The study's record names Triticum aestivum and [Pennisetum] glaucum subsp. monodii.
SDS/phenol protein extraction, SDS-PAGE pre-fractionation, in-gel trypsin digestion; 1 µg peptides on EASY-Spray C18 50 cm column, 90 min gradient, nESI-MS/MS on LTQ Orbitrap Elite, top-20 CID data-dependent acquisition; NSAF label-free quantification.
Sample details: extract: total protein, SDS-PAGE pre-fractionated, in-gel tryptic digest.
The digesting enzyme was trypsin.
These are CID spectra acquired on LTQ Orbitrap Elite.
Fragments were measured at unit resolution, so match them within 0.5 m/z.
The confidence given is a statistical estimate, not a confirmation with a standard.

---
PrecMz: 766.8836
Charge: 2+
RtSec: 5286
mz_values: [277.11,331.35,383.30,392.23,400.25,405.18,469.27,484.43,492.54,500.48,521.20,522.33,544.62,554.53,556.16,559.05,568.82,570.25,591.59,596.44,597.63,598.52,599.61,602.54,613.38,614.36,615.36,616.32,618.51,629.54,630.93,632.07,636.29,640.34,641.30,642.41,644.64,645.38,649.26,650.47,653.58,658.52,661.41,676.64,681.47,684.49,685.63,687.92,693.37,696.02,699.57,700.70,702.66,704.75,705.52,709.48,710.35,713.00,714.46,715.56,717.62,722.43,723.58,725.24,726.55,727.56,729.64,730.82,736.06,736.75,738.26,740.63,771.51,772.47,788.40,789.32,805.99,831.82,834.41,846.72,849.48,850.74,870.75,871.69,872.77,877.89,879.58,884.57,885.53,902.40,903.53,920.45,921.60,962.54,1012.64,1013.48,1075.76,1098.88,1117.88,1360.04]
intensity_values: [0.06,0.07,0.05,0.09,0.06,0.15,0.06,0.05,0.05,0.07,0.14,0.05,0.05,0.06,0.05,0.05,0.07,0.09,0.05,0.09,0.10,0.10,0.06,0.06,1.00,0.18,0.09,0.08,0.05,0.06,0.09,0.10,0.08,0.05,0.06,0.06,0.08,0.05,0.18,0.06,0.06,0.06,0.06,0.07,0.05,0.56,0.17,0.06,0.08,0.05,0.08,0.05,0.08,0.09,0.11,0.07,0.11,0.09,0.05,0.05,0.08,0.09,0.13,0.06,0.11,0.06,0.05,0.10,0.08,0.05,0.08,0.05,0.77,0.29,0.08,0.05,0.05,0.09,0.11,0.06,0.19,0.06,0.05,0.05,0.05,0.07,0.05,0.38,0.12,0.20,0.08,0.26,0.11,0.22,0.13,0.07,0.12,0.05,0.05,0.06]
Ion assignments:
b3 392.23
y3-NH3 400.25
b4 521.20
b4 M+1 522.33
y5-NH3 596.44
y5 613.38
y5 M+1 614.36
b5 649.26
y6 684.49
y6 M+1 685.63
y12^2+ 709.48
y7 771.51
y7 M+1 772.47
b7 849.48
y8 884.57
y8 M+1 885.53
b8-H2O 902.40
b8 920.45
b8 M+1 921.60
y9 1012.64
y9 M+1 1013.48
Top candidate: DEFEQISAPVLER (0.99)
Formula: C67H105N17O24
Theoretical neutral mass: 1531.7518 Da
Mass error: +0.5 ppm
Bond coverage: 7 of 12
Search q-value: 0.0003
Measured neutral mass: 1531.753 Da